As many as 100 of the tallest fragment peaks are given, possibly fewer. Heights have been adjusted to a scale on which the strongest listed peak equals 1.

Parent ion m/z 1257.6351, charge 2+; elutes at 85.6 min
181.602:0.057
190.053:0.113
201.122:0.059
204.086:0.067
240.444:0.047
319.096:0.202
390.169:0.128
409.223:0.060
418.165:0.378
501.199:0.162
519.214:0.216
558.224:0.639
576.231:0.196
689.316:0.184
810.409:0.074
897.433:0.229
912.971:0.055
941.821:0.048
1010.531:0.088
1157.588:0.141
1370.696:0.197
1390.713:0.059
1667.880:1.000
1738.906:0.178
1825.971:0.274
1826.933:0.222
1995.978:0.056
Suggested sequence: [+42.0106]-M[+15.9949]EVTGLSAPTVNVFISSSLNSFR, confident
Molecular formula: C110H176N28O37S
Cleavages seen: 14 of 22
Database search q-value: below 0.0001
Protein: Tubulin-folding cofactor B (TBCB, Q5E951)
Order not fixed by the main ion series: P9-V11, N12-V13, S17-N20, S21-R23
Marked peaks:
190.053,b1
201.122,int VT
319.096,b2
390.169,a3
409.223,y3
418.165,b3
501.199,b4-H2O
519.214,b4
558.224,b5-H2O
576.231,b5
689.316,b6
810.409,y7
897.433,y8
1010.531,y9
1157.588,y10
1370.696,y12
1667.880,y15
1738.906,y16
1825.971,y17

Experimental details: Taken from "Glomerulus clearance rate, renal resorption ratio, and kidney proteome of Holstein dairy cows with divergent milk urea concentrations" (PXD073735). The sample originates from Bos taurus. Sample details: strain: German Holstein; material: kidney cortex and medulla; medium: total mixed ration, 15% crude protein. Proteins were digested with trypsin. Measured on Q Exactive HF.